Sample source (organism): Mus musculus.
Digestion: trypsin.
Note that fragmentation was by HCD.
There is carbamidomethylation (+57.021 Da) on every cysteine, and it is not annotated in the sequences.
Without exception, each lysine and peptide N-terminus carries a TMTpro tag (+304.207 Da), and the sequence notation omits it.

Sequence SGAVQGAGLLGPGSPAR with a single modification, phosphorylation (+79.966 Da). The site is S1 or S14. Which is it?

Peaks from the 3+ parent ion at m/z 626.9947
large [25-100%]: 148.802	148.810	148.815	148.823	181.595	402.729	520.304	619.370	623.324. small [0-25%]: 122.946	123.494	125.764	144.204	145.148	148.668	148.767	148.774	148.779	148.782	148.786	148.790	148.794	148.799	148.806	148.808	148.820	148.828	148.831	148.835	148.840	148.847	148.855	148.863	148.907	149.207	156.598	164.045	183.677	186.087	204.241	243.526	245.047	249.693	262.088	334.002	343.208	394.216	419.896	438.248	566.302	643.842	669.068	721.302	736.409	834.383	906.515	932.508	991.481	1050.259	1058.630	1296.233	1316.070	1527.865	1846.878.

For b3 at 520.304, b4 at 619.370 and b8 at 932.508, S14 gives a match and placement on S1 gives none. The location is S14: SGAVQGAGLLGPGS(+79.97)PAR.

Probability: 99%
Marked peaks: 343.208 is y3 +PAR, 721.302 is y7, 834.383 is y8 +L, 520.304 is b3 +SGA, 619.370 is b4 +V, 932.508 is b8, 566.302 is y6-98, 623.324 is y7-98, 736.409 is y8-98, 906.515 is y10-98, 186.087 is int GAG